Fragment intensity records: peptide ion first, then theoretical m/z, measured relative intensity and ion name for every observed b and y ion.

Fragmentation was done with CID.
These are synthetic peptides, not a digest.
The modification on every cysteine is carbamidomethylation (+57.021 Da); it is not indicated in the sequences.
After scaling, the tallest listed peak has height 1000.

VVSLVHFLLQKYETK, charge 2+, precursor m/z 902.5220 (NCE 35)
286.176/71 b3
377.203/71 y3
391.732/29 b7²⁺
399.260/157 b4
498.329/143 b5
504.816/114 b9²⁺
511.798/43 y8²⁺
540.266/357 y4
585.332/71 y9²⁺
632.892/57 b11²⁺
635.388/286 b6
653.861/343 y10²⁺
668.361/271 y5
703.396/157 y11²⁺
714.424/129 b12²⁺
759.938/114 y12²⁺
778.945/371 b13²⁺
782.456/428 b7
796.420/343 y6
803.454/700 y13²⁺
829.469/314 b14²⁺
852.988/171 y14²⁺
895.540/229 b8
909.504/171 y7
1008.624/414 b9
1022.588/529 y8
1136.683/529 b10
1169.656/714 y9
1264.778/300 b11
1306.715/1000 y10
1405.784/186 y11
1427.841/71 b12
1518.868/29 y12
1556.884/286 b13
1605.900/43 y13
1657.931/29 b14

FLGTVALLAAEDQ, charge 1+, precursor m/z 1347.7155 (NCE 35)
533.220/10 y5
589.334/10 b6
646.304/40 y6
702.419/40 b7
759.388/50 y7
815.503/110 b8
830.425/50 y8
886.540/190 b9
929.494/40 y9
957.577/160 b10
1030.542/10 y10
1086.619/250 b11
1087.563/70 y11
1200.647/30 y12
1201.646/1000 b12

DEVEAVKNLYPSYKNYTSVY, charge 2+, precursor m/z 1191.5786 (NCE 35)
344.145/20 b3
473.188/30 b4
544.225/180 b5
632.293/10 y5
643.293/260 b6
746.336/20 y6
754.867/50 b13²⁺
771.388/40 b7
818.914/130 b14²⁺
870.436/50 y14²⁺
874.430/130 y7
875.936/50 b15²⁺
885.431/120 b8
919.970/30 y15²⁺
955.488/80 y16²⁺
957.468/60 b16²⁺
998.515/290 b9
1007.991/50 b17²⁺
1020.010/60 y17²⁺
1037.494/60 y8
1051.507/50 b18²⁺
1069.544/140 y18²⁺
1101.042/180 b19²⁺
1124.526/70 y9
1134.065/150 y19²⁺
1161.579/560 b10
1221.579/1000 y10
1258.631/20 b11
1345.663/30 b12
1384.642/350 y11
1497.726/80 y12
1508.727/80 b13
1611.769/190 y13
1636.822/120 b14
1739.864/150 y14
1750.865/20 b15
1838.932/30 y15
1909.969/10 y16
1913.928/20 b16

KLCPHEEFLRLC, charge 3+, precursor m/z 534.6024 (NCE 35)
179.048/240 y1
224.620/20 y3²⁺
242.186/50 b2
250.138/20 b4²⁺
292.133/130 y2
318.668/340 b5²⁺
354.697/100 y5²⁺
383.189/520 b6²⁺
402.217/90 b3
419.218/20 y6²⁺
447.711/390 b7²⁺
448.234/700 y3
483.739/60 y7²⁺
499.270/220 b4
521.245/150 b8²⁺
552.269/610 y8²⁺
561.318/530 y4
577.787/110 b9²⁺
600.795/800 y9²⁺
636.329/500 b5
655.837/160 b10²⁺
680.810/490 y10²⁺
708.386/940 y5
712.379/670 b11²⁺
737.352/1000 y11²⁺
765.371/50 b6
837.429/720 y6
894.414/30 b7
966.471/410 y7
1103.530/50 y8
1200.583/150 y9

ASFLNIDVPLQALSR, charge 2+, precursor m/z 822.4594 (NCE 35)
262.151/20 y2
306.145/10 b3
375.235/40 y3
419.229/30 b4
446.272/60 y4
533.272/50 b5
574.331/40 y5
646.356/180 b6
669.891/20 y12²⁺
687.415/20 y6
743.425/70 y13²⁺
761.383/90 b7
784.468/1000 y7
860.451/290 b8
883.536/200 y8
998.563/820 y9
1070.588/10 b10
1111.647/180 y10
1198.647/30 b11
1225.690/180 y11
1269.684/20 b12
1338.774/10 y12
1382.768/30 b13

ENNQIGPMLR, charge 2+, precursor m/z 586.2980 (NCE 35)
175.119/30 y1
244.093/20 b2
288.203/50 y2
358.136/20 b3
407.734/10 y7²⁺
464.755/40 y8²⁺
486.194/60 b4
516.296/280 y4
521.777/20 y9²⁺
573.318/1000 y5
599.278/100 b5
656.300/30 b6
686.402/270 y6
814.460/50 y7
884.393/20 b8
928.503/80 y8
997.477/30 b9
1042.546/10 y9

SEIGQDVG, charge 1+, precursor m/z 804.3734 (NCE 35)
330.166/40 b3
418.193/20 y4
475.215/40 y5
515.246/140 b5
588.299/300 y6
630.273/320 b6
729.341/1000 b7

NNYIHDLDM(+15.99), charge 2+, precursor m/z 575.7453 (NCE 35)
166.053/70 y1
229.093/310 b2
281.080/408 y2
379.167/28 b6²⁺
392.156/521 b3
394.164/56 y3
461.702/183 y7²⁺
493.222/296 b8²⁺
505.241/183 b4
509.191/296 y4
518.724/296 y8²⁺
642.299/155 b5
646.250/451 y5
757.326/127 b6
759.334/718 y6
870.410/747 b7
922.398/845 y7
985.437/1000 b8
1036.440/14 y8

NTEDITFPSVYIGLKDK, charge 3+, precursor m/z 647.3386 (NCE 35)
216.098/50 b2
345.140/10 b3
418.747/20 y7²⁺
460.167/30 b4
468.282/10 y8²⁺
503.319/10 y4
560.340/200 y5
573.251/30 b5
673.424/20 y6
674.299/20 b6
684.382/390 y12²⁺
740.924/120 y13²⁺
798.438/590 y14²⁺
821.368/10 b7
836.488/40 y7
839.938/10 b15²⁺
862.959/1000 y15²⁺
897.451/20 b16²⁺
913.483/40 y16²⁺
918.420/160 b8
1022.588/10 y9
1119.641/30 y10

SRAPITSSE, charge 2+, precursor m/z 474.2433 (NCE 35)
148.060/269 y1
235.092/582 y2
244.140/164 b2
313.685/45 b6²⁺
315.178/119 b3
322.124/403 y3
357.201/75 b7²⁺
400.717/373 b8²⁺
412.230/60 b4
423.172/761 y4
430.727/60 y8²⁺
525.314/1000 b5
536.256/15 y5
626.362/851 b6
633.309/119 y6
704.346/224 y7
713.394/702 b7
800.426/791 b8